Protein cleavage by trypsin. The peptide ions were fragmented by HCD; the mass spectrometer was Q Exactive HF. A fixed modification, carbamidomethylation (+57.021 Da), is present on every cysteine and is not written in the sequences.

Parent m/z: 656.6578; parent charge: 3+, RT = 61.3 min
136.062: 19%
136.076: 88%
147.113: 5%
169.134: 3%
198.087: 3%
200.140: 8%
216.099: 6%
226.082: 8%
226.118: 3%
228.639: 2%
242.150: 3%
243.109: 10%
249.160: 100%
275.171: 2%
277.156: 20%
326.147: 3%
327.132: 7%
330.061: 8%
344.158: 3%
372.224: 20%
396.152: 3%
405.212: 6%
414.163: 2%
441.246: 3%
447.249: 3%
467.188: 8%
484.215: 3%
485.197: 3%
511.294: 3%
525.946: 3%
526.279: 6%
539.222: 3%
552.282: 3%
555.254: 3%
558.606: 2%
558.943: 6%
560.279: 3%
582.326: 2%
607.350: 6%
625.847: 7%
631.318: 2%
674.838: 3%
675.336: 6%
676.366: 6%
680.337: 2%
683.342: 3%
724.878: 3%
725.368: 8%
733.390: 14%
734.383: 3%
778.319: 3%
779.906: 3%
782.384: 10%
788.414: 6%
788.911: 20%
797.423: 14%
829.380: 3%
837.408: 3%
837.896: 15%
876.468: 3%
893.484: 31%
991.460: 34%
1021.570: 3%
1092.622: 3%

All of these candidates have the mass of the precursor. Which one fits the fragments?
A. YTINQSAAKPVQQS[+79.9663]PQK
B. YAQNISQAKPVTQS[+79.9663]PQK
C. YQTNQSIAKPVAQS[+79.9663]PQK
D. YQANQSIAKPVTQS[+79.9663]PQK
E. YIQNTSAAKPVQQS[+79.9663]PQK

E, which is YIQNTSAAKPVQQS[+79.9663]PQK.

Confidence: confident
Peak assignments: 249.160 = a2 | 136.076 = imm Y | 991.460 = y8 | 893.484 = y8-H3PO4 | 277.156 = b2 | 372.224 = y3 | 837.896 = y15-NH3²⁺ | 733.390 = y14-H3PO4²⁺ | 797.423 = y15-H3PO4²⁺ | 782.384 = y14²⁺ | 243.109 = internal QN | 200.140 = internal AK | 725.368 = y13²⁺ | 625.847 = y12-H3PO4²⁺ | 676.366 = y13-H3PO4²⁺ | 216.099 = internal NT | 405.212 = b3 | 147.113 = y1 | 837.408 = y15-H2O²⁺ | 539.222 = y4 | 447.249 = y8-H3PO4²⁺ | 674.838 = y12²⁺ | 778.319 = y6-NH3 | 226.118 = internal PQ | 1021.570 = y9-H3PO4 | 242.150 = internal IQ | 441.246 = y4-H3PO4 | 511.294 = y9-H3PO4²⁺ | 344.158 = internal QNT | 560.279 = y9²⁺ | 1092.622 = y10-H3PO4 | 326.147 = internal QNT-H2O | 198.087 = internal NT-H2O | 275.171 = y2 | 631.318 = y11²⁺ | 582.326 = y11-H3PO4²⁺